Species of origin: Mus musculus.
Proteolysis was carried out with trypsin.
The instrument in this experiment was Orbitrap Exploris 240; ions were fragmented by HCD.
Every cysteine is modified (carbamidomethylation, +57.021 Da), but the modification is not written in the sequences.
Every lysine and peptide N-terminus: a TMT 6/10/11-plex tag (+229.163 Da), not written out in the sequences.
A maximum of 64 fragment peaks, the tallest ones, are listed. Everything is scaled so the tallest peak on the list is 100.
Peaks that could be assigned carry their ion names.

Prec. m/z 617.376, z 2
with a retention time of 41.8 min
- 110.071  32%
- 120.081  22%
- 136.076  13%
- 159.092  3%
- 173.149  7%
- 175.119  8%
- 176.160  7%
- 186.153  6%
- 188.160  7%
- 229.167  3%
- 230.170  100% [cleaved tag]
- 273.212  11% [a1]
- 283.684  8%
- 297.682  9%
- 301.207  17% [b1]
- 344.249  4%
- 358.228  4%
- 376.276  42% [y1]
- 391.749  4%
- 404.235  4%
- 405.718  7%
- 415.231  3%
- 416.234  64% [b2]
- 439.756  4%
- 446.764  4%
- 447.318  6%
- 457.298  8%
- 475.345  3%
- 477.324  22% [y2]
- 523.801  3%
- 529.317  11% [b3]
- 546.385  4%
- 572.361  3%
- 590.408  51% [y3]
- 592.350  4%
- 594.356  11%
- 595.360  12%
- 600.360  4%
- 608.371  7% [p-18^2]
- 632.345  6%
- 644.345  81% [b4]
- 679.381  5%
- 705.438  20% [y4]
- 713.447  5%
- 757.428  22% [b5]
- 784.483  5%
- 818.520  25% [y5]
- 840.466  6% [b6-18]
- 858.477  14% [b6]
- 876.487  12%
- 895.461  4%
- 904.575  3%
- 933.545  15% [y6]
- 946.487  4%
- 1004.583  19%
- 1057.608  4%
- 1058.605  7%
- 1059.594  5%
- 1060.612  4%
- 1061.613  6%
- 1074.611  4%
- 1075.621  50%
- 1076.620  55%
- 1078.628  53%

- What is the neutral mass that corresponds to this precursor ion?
  1232.737 Da, found by subtracting 1.00728 from the m/z and multiplying the difference by 2.

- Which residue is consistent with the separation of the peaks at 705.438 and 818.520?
  Subtraction gives 113.082, which matches the residue mass of leucine or isoleucine (L/I) (113.084).

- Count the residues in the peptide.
  Peptide length = 7 residues.

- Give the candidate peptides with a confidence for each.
  ADIDLTK
Confidence in the match: high, 99%

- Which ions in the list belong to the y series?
  y1, y2, y3, y4, y5 and y6.

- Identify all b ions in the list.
  b1, b2, b3, b4, b5 and b6.

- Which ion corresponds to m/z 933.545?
  mz=933.545; ion=y6; description=the last 6 residues (DIDLTK), charge 1+